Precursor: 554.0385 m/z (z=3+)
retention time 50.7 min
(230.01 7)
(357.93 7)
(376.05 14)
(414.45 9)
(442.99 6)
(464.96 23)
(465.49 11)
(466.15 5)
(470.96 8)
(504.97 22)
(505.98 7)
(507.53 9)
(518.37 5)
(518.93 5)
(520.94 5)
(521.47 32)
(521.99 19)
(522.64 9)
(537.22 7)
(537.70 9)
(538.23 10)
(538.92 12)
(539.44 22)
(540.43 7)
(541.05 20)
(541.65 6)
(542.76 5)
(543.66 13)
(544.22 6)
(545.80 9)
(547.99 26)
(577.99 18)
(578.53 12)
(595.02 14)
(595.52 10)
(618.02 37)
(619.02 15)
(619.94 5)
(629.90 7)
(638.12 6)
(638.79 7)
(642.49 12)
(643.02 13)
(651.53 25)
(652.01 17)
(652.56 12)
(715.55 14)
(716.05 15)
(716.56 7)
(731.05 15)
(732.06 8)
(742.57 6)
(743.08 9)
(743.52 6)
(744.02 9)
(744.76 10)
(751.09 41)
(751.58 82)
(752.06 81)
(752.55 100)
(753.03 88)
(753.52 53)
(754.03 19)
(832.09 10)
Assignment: (tmt)-QIK(tmt)TLIEK(tmt) (0.99)
Modified residues: a TMT 6/10/11-plex tag on the N-terminus, a TMT 6/10/11-plex tag on K3 and a TMT 6/10/11-plex tag on K8 | Error: +2.0 ppm | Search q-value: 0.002 | Protein: Clusterin (CLU, P10909) | Location: 55-62 | Taxon: Homo sapiens | Measured neutral mass: 1659.094 Da | Order not shown by the fragments: none
Matched peaks: 376.05 y1 | 414.45 b3²⁺ | 442.99 a2 | 464.96 b4²⁺ | 470.96 b2 | 504.97 y2 | 505.98 y2 iso1 | 521.47 b5²⁺ | 547.99 p-H2O³⁺ | 577.99 b6²⁺ | 595.02 y6²⁺ | 618.02 y3 | 619.02 y3 iso1 | 651.53 y7²⁺ | 731.05 y4 | 732.06 y4 iso1 | 832.09 y5

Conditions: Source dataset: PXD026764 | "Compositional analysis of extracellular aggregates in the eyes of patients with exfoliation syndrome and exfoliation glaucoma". Origin (species): Homo sapiens. Digestion protease: trypsin. Note that the data were acquired on Orbitrap Fusion with CID fragmentation. Fragments were measured at unit resolution, so match them within 0.5 m/z.